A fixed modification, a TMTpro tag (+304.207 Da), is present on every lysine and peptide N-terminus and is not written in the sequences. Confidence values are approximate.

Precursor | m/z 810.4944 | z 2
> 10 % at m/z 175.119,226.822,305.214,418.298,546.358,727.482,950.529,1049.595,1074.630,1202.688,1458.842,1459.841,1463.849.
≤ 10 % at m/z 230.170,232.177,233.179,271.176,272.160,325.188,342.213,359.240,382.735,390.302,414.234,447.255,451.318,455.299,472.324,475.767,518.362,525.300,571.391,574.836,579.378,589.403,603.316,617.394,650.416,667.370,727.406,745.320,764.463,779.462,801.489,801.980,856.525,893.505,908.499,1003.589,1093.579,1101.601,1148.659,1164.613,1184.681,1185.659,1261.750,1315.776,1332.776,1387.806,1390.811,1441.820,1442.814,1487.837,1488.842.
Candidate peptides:
- LQAFEGVVIAIR | 0.99
PTMs: only the fixed ones; Chemical formula: C69[13C]7H127N17[15N]2O19; Share of listed intensity explained: 41%; Bond coverage: 11 of 11
Peak identities:
175.119,y1
359.240,y3
472.324,y4
571.391,y5
727.482,y7
856.525,y8
1003.589,y9
1074.630,y10
1202.688,y11
418.298,b1
546.358,b2
617.394,b3
764.463,b4
893.505,b5
950.529,b6
1049.595,b7
1148.659,b8
1261.750,b9
1332.776,b10
271.176,y2-NH3
342.213,y3-NH3
455.299,y4-NH3
1184.681,y11-H2O
1185.659,y11-NH3
390.302,a1
518.362,a2
589.403,a3
801.489,prec-H2O++
801.980,prec-NH3++
305.214,cleaved tag

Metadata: Proteolysis was carried out with trypsin. Instrument of acquisition: Orbitrap Fusion Lumos.